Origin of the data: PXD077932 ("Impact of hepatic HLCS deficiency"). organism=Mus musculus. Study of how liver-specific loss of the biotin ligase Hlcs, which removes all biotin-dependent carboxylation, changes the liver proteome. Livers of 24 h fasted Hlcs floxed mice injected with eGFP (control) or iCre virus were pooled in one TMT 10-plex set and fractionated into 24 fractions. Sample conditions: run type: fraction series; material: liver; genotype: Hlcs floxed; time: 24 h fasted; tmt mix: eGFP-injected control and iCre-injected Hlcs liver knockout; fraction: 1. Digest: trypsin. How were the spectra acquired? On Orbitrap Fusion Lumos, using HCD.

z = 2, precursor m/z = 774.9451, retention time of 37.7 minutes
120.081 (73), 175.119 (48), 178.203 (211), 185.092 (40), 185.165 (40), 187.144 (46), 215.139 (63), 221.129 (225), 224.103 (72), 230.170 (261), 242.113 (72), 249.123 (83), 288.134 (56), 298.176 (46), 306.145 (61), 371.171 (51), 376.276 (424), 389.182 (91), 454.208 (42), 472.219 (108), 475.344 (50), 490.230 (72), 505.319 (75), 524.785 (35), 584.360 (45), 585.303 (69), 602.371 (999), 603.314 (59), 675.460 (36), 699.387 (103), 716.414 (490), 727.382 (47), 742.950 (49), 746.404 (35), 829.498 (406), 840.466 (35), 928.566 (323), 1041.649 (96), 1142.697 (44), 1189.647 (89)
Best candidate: TFGTTIVINPEK(tmt)
Probability: 99%
Modified residues: a TMT 6/10/11-plex tag on K12; Molecular formula: C68[13C]4H118N15[15N]O21; Monoisotopic mass: 1547.8762 Da; Explained intensity: 78%; Bonds covered: 10 of 11; From protein: Cullin-4A (Cul4a, Q3TCH7); Measured neutral mass: 1547.876 Da; Order not shown by the fragments: T1-F2
Annotated peaks:
imm. F	120.08
int. TI-CO	187.14
int. TI	215.14
a2	221.13
whole tag	230.17
b2	249.12
b3-H2O	288.13
b3	306.15
y1	376.28
b4-H2O	389.18
b5-H2O	490.23
y2	505.32
y3-H2O	584.36
y3	602.37
b6-H2O	603.31
y4-NH3	699.39
y4	716.41
y5	829.50
y6	928.57
y7	1041.65
y8	1142.70